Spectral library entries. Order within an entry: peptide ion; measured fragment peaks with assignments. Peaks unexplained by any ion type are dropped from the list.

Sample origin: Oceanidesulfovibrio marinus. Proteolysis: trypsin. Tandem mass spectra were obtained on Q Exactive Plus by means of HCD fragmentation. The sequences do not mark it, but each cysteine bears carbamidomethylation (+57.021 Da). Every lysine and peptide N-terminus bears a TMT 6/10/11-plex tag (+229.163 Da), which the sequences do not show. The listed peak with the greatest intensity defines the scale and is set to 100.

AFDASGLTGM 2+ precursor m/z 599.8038
104.053	11	imm M
120.081	16	imm F
150.058	55	y1
159.076	36	AS internal
197.128	15	LT-H2O internal
207.080	41	y2
215.139	10	LT internal
230.170	36	whole tag
254.149	10	GLT-H2O internal
272.160	8	GLT internal
301.207	9	b1
308.127	18	y3
448.274	6	b2
563.302	33	b3
634.339	17	b4
721.371	23	b5
760.381	11	b6-H2O
778.393	100	b6
863.481	14	a7
891.478	27	b7
992.522	5	b8
Posterior probability: 99%